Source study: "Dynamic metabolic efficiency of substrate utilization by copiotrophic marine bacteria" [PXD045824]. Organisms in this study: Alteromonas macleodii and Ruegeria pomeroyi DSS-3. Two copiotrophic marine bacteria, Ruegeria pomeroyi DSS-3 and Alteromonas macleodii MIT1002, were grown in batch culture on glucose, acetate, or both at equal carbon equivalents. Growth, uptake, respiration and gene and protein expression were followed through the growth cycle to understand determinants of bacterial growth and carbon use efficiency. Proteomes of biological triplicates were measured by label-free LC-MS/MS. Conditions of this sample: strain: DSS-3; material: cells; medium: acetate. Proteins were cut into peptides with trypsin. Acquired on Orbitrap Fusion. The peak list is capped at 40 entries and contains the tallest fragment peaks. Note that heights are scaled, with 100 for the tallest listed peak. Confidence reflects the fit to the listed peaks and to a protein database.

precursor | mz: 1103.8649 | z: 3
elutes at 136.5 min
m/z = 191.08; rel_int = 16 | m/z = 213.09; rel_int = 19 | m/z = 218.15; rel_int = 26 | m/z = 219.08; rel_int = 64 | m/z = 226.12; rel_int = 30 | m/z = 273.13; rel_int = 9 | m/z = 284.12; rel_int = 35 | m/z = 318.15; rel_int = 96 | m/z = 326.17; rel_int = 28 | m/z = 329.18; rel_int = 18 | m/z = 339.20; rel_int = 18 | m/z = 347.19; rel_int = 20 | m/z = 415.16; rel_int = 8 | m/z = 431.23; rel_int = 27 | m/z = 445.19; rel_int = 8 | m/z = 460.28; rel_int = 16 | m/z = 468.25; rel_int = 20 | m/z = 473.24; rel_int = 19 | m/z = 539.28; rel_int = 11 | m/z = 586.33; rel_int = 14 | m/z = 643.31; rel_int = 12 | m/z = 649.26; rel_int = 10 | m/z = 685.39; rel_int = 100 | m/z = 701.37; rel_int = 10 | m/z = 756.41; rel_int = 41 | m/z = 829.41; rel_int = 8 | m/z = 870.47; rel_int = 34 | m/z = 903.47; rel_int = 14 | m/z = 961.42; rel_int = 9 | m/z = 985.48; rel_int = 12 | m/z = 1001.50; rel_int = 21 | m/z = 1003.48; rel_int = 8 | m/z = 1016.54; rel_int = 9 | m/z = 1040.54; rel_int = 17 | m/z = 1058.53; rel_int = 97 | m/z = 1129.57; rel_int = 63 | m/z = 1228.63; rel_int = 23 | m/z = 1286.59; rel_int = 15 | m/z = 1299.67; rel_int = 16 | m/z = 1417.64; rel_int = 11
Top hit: SMVLPDIFIDQSSPADMYAVAGMNAPQIEAK [secure]
Chemical formula: C145H229N35O47S3 | Monoisotopic mass: 3308.5767 Da | Matched intensity: 86% | Bond coverage: 16 of 30 | Protein match: 1-deoxy-D-xylulose-5-phosphate synthase (dxs, Q5LX42) | Organism: Ruegeria pomeroyi | Neutral mass: 3308.573 Da
Peak assignments:
m/z = 191.08; rel_int = 16; ion = a2 | m/z = 213.09; rel_int = 19; ion = PD internal | m/z = 218.15; rel_int = 26; ion = y2 | m/z = 219.08; rel_int = 64; ion = b2 | m/z = 226.12; rel_int = 30; ion = PQ internal | m/z = 273.13; rel_int = 9; ion = unassigned | m/z = 284.12; rel_int = 35; ion = PAD internal | m/z = 318.15; rel_int = 96; ion = b3 | m/z = 326.17; rel_int = 28; ion = LPD internal | m/z = 329.18; rel_int = 18; ion = y3-H2O | m/z = 339.20; rel_int = 18; ion = PQI internal | m/z = 347.19; rel_int = 20; ion = y3 | m/z = 415.16; rel_int = 8; ion = PADM internal | m/z = 431.23; rel_int = 27; ion = b4 | m/z = 445.19; rel_int = 8; ion = unassigned | m/z = 460.28; rel_int = 16; ion = y4 | m/z = 468.25; rel_int = 20; ion = PQIE internal | m/z = 473.24; rel_int = 19; ion = PDIF internal | m/z = 539.28; rel_int = 11; ion = PQIEA internal | m/z = 586.33; rel_int = 14; ion = PDIFI internal | m/z = 643.31; rel_int = 12; ion = b6 | m/z = 649.26; rel_int = 10; ion = PADMYA internal | m/z = 685.39; rel_int = 100; ion = y6 | m/z = 701.37; rel_int = 10; ion = unassigned | m/z = 756.41; rel_int = 41; ion = unassigned | m/z = 829.41; rel_int = 8; ion = unassigned | m/z = 870.47; rel_int = 34; ion = y8 | m/z = 903.47; rel_int = 14; ion = b8 | m/z = 961.42; rel_int = 9; ion = unassigned | m/z = 985.48; rel_int = 12; ion = unassigned | m/z = 1001.50; rel_int = 21; ion = y9 | m/z = 1003.48; rel_int = 8; ion = unassigned | m/z = 1016.54; rel_int = 9; ion = b9 | m/z = 1040.54; rel_int = 17; ion = unassigned | m/z = 1058.53; rel_int = 97; ion = y10 | m/z = 1129.57; rel_int = 63; ion = y11 | m/z = 1228.63; rel_int = 23; ion = y12 | m/z = 1286.59; rel_int = 15; ion = unassigned | m/z = 1299.67; rel_int = 16; ion = y13 | m/z = 1417.64; rel_int = 11; ion = unassigned